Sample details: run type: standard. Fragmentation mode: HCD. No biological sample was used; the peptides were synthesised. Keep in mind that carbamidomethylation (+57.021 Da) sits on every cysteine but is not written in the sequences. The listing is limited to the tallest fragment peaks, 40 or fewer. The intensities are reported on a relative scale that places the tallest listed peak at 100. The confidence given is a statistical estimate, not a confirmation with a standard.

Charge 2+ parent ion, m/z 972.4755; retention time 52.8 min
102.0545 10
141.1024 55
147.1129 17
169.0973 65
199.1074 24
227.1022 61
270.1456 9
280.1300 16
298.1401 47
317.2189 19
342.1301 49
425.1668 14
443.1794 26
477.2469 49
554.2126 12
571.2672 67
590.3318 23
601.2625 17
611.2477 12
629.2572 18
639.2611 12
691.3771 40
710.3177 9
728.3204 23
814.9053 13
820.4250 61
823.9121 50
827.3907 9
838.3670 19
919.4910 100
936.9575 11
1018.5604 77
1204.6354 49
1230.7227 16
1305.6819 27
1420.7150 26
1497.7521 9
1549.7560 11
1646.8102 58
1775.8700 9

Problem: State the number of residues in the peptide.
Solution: Length: 17 residues.

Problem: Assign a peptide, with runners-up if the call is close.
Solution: {"APEPEDTWVVETLCGLK": 0.99}

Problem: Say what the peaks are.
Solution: 919.4910 [y8], 1018.5604 [y9], 169.0973 [b2], 820.4250 [y7], 227.1022 [int PE], 1646.8102 [y14], 141.1024 [a2], 823.9121 [y14(2+)], 342.1301 [int PED], 477.2469 [y4], 1204.6354 [y10], 298.1401 [b3], 691.3771 [y6], 1305.6819 [y11], 443.1794 [int PEDT], 1420.7150 [y12], 199.1074 [int PE-CO], 590.3318 [y5], 728.3204 [int PEDTWV], 317.2189 [y3], 629.2572 [int PEDTW], 147.1129 [y1], 280.1300 [b3-H2O], 814.9053 [y14-H2O(2+)], 639.2611 [b6], 1549.7560 [y13], 936.9575 [y16(2+)], 102.0545 [immonium E], 270.1456 [a3]

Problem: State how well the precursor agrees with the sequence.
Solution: Theory gives m/z 972.4746; the error is then +0.9 ppm.

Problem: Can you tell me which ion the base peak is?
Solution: For m/z 919.4910, the assignment is y8: the last 8 residues (VETLCGLK), charge 1+.

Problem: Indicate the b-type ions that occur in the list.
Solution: b2, b3 and b6.

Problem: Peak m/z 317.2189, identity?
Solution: m/z 317.2189 is y3: the last 3 residues (GLK), charge 1+.